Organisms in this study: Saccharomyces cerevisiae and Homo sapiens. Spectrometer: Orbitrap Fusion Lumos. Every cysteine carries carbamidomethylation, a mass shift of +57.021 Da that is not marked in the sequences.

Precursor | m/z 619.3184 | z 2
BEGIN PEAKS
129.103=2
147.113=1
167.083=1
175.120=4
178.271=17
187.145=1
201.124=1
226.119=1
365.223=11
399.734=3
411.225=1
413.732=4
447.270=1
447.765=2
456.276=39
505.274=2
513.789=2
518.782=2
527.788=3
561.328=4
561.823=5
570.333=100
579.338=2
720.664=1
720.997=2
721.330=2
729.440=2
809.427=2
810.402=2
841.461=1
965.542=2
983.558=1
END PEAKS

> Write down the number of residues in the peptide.
9 residues in total.

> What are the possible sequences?
NNIS[Phospho]RRRNK
ID confidence: very strong, 99%

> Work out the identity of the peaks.
129.103 = y1-H2O, 147.113 = y1, 365.223 = y5²⁺, 399.734 = y6-H3PO4²⁺, 456.276 = y7-H3PO4²⁺, 505.274 = y7²⁺, 570.333 = p-H3PO4²⁺, 729.440 = y5

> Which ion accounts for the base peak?
What appears at m/z 570.333 is p-H3PO4²⁺, namely the whole peptide after loss of phosphoric acid.

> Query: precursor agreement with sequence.
Using the theoretical m/z of 619.3173, one obtains an error of +1.8 ppm.

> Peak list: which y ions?
y1, y5 and y7.

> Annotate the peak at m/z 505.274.
m/z 505.274, ion y7²⁺, the last 7 residues (ISRRRNK), charge 2+.